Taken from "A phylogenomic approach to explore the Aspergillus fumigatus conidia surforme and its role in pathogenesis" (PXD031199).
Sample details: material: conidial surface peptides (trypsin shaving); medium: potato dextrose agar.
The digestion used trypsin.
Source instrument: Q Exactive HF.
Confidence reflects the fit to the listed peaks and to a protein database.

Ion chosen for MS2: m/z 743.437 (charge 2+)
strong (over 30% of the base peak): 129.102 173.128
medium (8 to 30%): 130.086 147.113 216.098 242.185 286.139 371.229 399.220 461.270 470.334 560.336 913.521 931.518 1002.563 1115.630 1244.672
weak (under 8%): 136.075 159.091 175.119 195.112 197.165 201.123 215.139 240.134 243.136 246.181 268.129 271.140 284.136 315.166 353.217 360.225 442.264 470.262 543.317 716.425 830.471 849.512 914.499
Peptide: IKELATNGVVTNVK [very high, 99%]
PTMs: none | Theoretical neutral mass: 1484.8562 Da | Cleavages seen: 11 of 13 | Neutral mass: 1484.859 Da | Stretches of unproven order: I1-K2, G8-V9
Fragment matches: 129.102 [y1-H2O] | 130.086 [y1-NH3] | 147.113 [y1] | 173.128 [int VT-CO] | 201.123 [int VT] | 215.139 [int EL-CO] | 216.098 [int TN] | 242.185 [b2] | 243.136 [int EL] | 246.181 [y2] | 271.140 [int NGV] | 315.166 [int VTN] | 353.217 [b3-H2O] | 360.225 [y3] | 371.229 [b3] | 442.264 [int KELA] | 461.270 [y4] | 543.317 [y5-NH3] | 560.336 [y5] | 716.425 [y7] | 830.471 [y8] | 913.521 [y9-H2O] | 914.499 [y9-NH3] | 931.518 [y9] | 1002.563 [y10] | 1115.630 [y11] | 1244.672 [y12]